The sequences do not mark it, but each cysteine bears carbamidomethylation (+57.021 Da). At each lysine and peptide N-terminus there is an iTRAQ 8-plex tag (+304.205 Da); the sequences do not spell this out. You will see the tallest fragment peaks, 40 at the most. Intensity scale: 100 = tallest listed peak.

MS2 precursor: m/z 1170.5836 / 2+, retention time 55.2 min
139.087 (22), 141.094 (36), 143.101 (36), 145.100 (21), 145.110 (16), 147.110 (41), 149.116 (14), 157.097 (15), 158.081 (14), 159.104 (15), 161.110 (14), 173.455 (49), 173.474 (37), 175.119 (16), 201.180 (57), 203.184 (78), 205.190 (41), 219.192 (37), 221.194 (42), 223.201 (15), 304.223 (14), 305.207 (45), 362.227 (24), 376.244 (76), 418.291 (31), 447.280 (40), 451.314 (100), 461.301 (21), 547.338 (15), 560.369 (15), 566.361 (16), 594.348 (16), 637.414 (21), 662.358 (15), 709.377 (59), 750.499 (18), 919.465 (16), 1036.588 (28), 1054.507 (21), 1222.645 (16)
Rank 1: AAFDM[Oxidation]FDADGGGDISVK (99%)
Theoretical neutral mass: 2339.1565 Da; Precursor mass error: -1.6 ppm; Intensity explained: 34%; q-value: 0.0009; Measured neutral mass: 2339.153 Da; Order not shown by the fragments: M5-D7, A8-D9, G10-D13, S15-V16
Peak labels: 376.244 b1 | 447.280 b2 | 451.314 y1 | 566.361 a3 | 594.348 b3 | 637.414 y3 | 709.377 b4 | 750.499 y4 | 1036.588 y8 | 1054.507 b7-CH4SO | 1222.645 y10

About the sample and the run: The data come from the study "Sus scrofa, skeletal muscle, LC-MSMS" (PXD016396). Sampled organism(s): Sus scrofa domesticus. The enzyme used for digestion was trypsin. Measured on Orbitrap Fusion (HCD).